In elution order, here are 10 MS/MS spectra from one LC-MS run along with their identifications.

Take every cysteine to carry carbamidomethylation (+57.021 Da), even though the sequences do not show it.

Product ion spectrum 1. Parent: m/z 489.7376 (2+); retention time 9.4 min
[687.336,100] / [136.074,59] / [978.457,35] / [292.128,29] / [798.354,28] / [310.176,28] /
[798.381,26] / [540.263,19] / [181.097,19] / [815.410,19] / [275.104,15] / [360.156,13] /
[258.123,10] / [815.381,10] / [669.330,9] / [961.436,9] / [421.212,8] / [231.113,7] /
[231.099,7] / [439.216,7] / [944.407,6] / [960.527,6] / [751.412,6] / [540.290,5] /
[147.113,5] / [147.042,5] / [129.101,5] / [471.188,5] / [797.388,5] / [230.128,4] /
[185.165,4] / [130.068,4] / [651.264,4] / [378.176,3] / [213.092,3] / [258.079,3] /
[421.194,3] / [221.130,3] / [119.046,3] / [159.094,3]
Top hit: YQFTEYK
Probability correct: 90%
Elemental formula: C47H63N9O14; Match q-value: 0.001; Stretches of unproven order: none
Peak annotations:
y1-H2O	129.101
imm Y	136.074
y1	147.113
internal-TE	231.099
b2-NH3	275.104
b2	292.128
y2	310.176
y3-H2O	421.212
y3	439.216
y4	540.263
b5-H2O	651.264
y5-H2O	669.330
y5	687.336
y6-H2O	797.388
y6-NH3	798.354
y6	815.381
parent	978.457

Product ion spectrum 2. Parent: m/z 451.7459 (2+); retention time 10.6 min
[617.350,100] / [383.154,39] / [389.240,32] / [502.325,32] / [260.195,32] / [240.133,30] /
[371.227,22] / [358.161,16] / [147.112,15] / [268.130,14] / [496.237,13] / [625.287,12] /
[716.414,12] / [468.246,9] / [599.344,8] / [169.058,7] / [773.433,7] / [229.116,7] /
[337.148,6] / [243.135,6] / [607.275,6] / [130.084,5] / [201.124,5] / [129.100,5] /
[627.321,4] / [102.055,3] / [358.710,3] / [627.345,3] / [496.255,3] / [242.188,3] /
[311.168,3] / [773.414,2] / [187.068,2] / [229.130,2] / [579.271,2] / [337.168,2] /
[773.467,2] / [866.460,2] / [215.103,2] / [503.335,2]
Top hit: EGVDLEIK
Probability correct: 99%
Elemental formula: C39H67N9O15; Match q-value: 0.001; Stretches of unproven order: none
Peak annotations:
a1	102.055
y1-H2O	129.100
y1-NH3	130.084
y1	147.112
b2-H2O	169.058
b2	187.068
internal-DL-CO	201.124
internal-VD	215.103
internal-DL	229.116
internal-LE	243.135
y2	260.195
b3-H2O	268.130
internal-DLE	358.161
y6(2+)	358.710
y3-H2O	371.227
b4-H2O	383.154
y3	389.240
b5-H2O	496.237
y4	502.325
y5-H2O	599.344
y5	617.350
b6-H2O	625.287
y6	716.414
y7	773.433

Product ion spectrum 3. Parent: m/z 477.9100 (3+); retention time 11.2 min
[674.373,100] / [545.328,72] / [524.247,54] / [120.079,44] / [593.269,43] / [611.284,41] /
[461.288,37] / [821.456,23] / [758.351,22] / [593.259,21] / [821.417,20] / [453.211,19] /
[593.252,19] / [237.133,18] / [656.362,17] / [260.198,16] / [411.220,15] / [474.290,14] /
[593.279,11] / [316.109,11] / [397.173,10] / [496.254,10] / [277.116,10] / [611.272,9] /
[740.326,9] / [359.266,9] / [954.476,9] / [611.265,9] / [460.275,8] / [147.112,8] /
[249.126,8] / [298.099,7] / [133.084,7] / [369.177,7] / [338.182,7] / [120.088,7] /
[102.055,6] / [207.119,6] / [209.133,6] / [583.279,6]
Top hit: HVTDASFEADVLK
Probability correct: 99%
Elemental formula: C63H98N16O22; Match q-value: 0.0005; Stretches of unproven order: H1-V2
Peak annotations:
imm E	102.055
imm F	120.079
y1	147.112
b2	237.133
y2	260.198
internal-FE	277.116
b3	338.182
y3	359.266
y7(2+)	411.220
b4	453.211
y4	474.290
a5	496.254
b5	524.247
y5	545.328
b6-H2O	593.269
b6	611.284
y6-H2O	656.362
y6	674.373
b7-H2O	740.326
b7	758.351
y7	821.456

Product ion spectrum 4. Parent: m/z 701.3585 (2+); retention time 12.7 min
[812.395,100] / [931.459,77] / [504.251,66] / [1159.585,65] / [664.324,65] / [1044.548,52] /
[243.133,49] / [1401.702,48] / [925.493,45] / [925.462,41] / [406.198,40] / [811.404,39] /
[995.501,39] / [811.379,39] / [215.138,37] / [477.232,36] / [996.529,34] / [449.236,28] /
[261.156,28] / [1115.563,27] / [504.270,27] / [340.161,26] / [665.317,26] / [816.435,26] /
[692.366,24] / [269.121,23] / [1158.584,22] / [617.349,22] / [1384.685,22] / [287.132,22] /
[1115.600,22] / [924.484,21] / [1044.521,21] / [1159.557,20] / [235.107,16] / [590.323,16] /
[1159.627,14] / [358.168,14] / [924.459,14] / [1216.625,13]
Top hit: ANTALDQAIGWNK
Probability correct: 99%
Elemental formula: C61H96N18O20; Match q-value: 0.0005; Stretches of unproven order: A1-N2, Q7-A8, G10-W11, N12-K13
Peak annotations:
y2	261.156
b3-H2O	269.121
b3	287.132
b4-H2O	340.161
b4	358.168
y4	504.251
y5	617.349
parent-H2O(2+)	692.366
y7	816.435
y8	931.459
y9	1044.548
y10	1115.600
y11	1216.625
parent	1401.702

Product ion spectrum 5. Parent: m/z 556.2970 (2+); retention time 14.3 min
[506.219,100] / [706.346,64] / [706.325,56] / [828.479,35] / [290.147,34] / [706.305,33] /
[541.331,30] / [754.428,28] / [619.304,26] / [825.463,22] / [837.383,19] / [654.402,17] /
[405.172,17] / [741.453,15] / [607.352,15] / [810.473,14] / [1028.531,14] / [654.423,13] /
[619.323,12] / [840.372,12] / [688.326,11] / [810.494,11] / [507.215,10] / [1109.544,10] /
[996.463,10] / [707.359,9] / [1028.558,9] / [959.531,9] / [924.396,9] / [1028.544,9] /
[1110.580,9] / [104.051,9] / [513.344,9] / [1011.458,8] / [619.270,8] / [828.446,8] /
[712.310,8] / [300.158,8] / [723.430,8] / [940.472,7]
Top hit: ASQAFTAFLR
Probability correct: 90%
Elemental formula: C51H78N14O14; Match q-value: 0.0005; Stretches of unproven order: A1-Q3, T6-R10
Peak annotations:
y5	607.352
y6	754.428
y7	825.463
Likely also present: KIDAILSSMSITDDR (3+, m/z 555.62): y2 290.147, y3 405.172, y4 506.219, b5 541.331, y5 619.304, b6 654.423, b7 741.453, b8 828.479, y7 837.383

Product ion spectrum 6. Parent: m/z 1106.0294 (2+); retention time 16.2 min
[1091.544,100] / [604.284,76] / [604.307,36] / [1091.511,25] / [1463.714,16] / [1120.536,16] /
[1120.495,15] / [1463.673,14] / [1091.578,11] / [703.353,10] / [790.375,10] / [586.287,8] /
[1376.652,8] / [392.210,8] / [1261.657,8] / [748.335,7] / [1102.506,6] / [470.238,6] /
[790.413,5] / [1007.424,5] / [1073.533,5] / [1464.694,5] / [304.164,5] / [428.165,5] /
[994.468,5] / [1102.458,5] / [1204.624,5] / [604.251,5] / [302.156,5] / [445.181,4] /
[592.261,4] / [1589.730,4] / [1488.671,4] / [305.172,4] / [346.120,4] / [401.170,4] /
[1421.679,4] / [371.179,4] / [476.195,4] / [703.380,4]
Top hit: GFVQCGVSDGLPGFSVPDSTGK
Probability correct: 99%
Elemental formula: C96H147N25O33S; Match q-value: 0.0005; Stretches of unproven order: G1-V3, Q4-C5, G6-V7, G13-F14, P17-D18, S19-K22
Peak annotations:
b3	304.164
y4	392.210
internal-VQCG	445.181
y6-H2O	586.287
b5	592.261
y6	604.284
y7	703.353
b7	748.335
y8	790.375
y10	994.468
b10	1007.424
y11-H2O	1073.533
y11	1091.544
b11-H2O	1102.506
b11	1120.495
y12	1204.624
y13	1261.657
y14	1376.652
b14	1421.679
y15	1463.714
b16-H2O	1589.730

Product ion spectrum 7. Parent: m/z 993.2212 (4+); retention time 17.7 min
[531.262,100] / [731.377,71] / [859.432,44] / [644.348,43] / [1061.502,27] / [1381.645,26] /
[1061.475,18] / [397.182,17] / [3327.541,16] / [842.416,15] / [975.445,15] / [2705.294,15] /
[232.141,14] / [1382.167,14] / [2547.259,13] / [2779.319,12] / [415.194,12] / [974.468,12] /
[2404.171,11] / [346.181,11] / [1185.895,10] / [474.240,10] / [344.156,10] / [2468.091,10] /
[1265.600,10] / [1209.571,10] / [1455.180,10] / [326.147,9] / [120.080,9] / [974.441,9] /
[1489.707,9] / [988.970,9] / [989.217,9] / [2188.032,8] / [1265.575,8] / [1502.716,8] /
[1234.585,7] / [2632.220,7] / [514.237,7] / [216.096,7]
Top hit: GANTALDALYHFNNPGDM(+15.99)LRPYVSAGFSDQSIGQNGR
Probability correct: 85%
Elemental formula: C171H257N51O57S; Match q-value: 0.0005; Protein match: OmpA family protein (YA0595_07895, A0AAW4DW74); Stretches of unproven order: G1-T4, L6-D7, A8-N14, P15-R20, P21-V23, S24-A25, G36-R37
Peak annotations:
imm F	120.080
internal-NT	216.096
y2	232.141
b4-H2O	326.147
b4	344.156
y3	346.181
b5-H2O	397.182
b5	415.194
y4	474.240
y5-NH3	514.237
y5	531.262
y6	644.348
y7	731.377
y8-NH3	842.416
y8	859.432
y9	974.468
parent-NH3(4+)	988.970
parent-NH3(4+) isotope	989.217
y10	1061.502
y32(3+)	1185.895
y33(3+)	1209.571
y23(2+)	1234.585
y12	1265.575
b23-NH3(2+)	1265.600
b26(2+)	1381.645
b27(2+)	1455.180
b28-H2O(2+)	1489.707
b14	1502.716
b20	2188.032
y23-CH4SO	2404.171
b23	2547.259
b25	2705.294
y26-CH4SO	2779.319
y30	3327.541

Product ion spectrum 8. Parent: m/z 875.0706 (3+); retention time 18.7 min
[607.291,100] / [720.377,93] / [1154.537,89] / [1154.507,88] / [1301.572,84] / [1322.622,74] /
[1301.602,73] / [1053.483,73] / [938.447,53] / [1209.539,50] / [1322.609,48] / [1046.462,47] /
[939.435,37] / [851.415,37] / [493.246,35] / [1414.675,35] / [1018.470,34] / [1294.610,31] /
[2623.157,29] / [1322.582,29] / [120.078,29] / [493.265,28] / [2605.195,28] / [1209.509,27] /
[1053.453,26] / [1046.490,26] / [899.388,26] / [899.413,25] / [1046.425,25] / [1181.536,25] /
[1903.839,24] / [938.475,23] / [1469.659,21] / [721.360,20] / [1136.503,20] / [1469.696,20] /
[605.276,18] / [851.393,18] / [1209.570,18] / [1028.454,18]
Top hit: GRPEGNGGSSFYLFTDSMINGFNR
Probability correct: 90%
Elemental formula: C114H167N33O37S; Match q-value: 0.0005; Stretches of unproven order: G1-S10, G21-R24
Peak annotations:
imm F	120.078
y4	493.246
b12(2+)	605.276
y5	607.291
y6	720.377
y7	851.415
b10	899.388
y8	938.447
a11	1018.470
b11-H2O	1028.454
b11	1046.462
y9	1053.483
y10-H2O	1136.503
y10	1154.537
a12	1181.536
b12	1209.539
a13	1294.610
y11	1301.602
b13	1322.609
y12	1414.675
b14	1469.696
b18	1903.839

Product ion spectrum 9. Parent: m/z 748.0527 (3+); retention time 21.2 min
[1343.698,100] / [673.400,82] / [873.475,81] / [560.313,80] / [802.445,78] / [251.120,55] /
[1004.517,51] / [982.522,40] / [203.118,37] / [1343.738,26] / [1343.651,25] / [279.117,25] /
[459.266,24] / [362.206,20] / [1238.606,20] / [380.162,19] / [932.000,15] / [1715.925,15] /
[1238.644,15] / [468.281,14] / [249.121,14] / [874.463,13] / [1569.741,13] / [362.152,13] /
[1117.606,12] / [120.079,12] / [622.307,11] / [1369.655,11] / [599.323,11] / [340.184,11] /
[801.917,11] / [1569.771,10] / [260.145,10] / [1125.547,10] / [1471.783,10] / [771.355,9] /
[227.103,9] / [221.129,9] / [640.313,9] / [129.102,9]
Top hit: FMTFLMKPEIMAEITNAVR
Probability correct: 99%
Elemental formula: C101H164N24O27S3; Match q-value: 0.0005; Stretches of unproven order: F1-M2, P8-E9, N16-R19
Peak annotations:
imm F	120.079
internal-TF-CO	221.129
internal-PE	227.103
internal-TF	249.121
a2	251.120
internal-MK	260.145
b2	279.117
internal-PEI	340.184
b3-H2O	362.152
internal-TFL	362.206
b3	380.162
y4	459.266
internal-KPEI	468.281
y5	560.313
b5-H2O	622.307
b5	640.313
y6	673.400
b6	771.355
y14(2+)	801.917
y7	802.445
y8	873.475
y16(2+)	932.000
y17(2+)	982.522
y9	1004.517
y10	1117.606
b9	1125.547
b10	1238.644
y12	1343.698
b11	1369.655
y13	1471.783
b13	1569.741
y15	1715.925

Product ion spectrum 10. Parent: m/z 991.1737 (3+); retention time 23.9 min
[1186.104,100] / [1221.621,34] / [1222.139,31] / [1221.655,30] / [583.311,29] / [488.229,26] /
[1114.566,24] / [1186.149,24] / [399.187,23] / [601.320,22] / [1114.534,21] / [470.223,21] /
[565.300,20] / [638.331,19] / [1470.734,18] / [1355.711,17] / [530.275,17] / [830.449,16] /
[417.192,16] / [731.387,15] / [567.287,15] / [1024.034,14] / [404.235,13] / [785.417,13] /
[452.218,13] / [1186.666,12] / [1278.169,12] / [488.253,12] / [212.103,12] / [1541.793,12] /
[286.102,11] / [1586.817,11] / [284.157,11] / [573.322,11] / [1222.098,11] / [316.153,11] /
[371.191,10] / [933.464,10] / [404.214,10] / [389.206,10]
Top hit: LDSTLAPNLPTAHVADQITLDFAYWAK
Probability correct: 90%
Elemental formula: C137H207N33O41; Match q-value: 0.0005; Stretches of unproven order: L1-S3, P7-L9, P10-V14, Q17-I18, T19-F22, W25-K27
Peak annotations:
internal-PN	212.103
b3	316.153
a4	389.206
b4-H2O	399.187
y3	404.235
b4	417.192
b5	530.275
y4	567.287
a6	573.322
b6-H2O	583.311
b6	601.320
y5	638.331
y18(2+)	1024.034
y9	1114.566
y21(2+)	1186.104
y22(2+)	1221.621
y23(2+)	1278.169
y11	1355.711
y12	1470.734
y13	1541.793

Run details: The origin of the sample is Pseudomonas syringae. Experimental condition: material: culture supernatant (secretome); medium: hrp-inducing minimal medium (HIM). The peptides result from digestion with trypsin. The experiment used TripleTOF 5600 as its mass spectrometer.